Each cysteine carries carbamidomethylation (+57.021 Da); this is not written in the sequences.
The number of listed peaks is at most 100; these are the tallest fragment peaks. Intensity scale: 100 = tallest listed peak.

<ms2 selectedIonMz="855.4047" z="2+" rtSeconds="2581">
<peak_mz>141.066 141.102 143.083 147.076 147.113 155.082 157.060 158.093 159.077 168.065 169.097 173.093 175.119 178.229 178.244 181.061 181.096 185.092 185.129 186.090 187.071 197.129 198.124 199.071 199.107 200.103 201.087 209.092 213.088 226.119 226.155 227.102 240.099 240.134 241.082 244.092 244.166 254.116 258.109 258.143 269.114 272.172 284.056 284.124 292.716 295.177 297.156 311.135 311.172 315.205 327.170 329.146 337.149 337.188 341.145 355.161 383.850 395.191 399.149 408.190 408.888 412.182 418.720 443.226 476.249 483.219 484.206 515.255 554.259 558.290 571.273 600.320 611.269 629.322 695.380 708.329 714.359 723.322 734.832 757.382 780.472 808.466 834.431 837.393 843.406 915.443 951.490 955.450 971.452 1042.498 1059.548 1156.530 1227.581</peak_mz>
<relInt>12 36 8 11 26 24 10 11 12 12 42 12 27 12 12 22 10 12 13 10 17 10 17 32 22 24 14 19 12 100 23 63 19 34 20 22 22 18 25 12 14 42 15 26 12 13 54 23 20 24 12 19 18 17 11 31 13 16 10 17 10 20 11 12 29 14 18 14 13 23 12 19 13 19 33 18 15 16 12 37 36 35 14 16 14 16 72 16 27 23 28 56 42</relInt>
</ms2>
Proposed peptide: APGEQAGGAGAEGAAGGEPR
Confidence in the match: good
Other possibilities: none in contention
Modifications: none | Chemical formula: C68H108N24O28 | Bond coverage: 13 of 19 | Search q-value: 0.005 | Source protein: Myristoylated alanine-rich C-kinase substrate (Marcks, P26645) | Residues: 200-219 | Protein's organism: Mus musculus | Specificity: one end was not made by the enzyme
Assigned peaks: y1 (175.119), y2 (272.172), y5 (515.255), y8 (714.359), y9 (843.406), y11 (971.452), y12 (1042.498), y14 (1156.530), y15 (1227.581), b2 (169.097), b3 (226.119), b4 (355.161), b5 (483.219), b6 (554.259), b7 (611.269), y1-NH3 (158.093), b4-H2O (337.149), a2 (141.102), a3 (198.124), int AGA (200.103), int GAE-H2O (240.099), int GGE (244.092), int GAE (258.109), int PGE (284.124), int EQA-H2O (311.135), int EQA (329.146), int GGEP (341.145), int PGEQ (412.182)

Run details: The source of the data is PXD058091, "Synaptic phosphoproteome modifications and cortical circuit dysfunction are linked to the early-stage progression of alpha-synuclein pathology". Origin (species): Mus musculus. Recorded for this sample: strain: C57; material: sensorimotor cortex homogenate; treatment: monomeric alpha-synuclein (control); time: 3 months post-injection; extract: phosphopeptide enrichment (PolyMAC). Digested with trypsin. The measurements used Orbitrap Fusion Lumos as the mass spectrometer and HCD for fragmentation.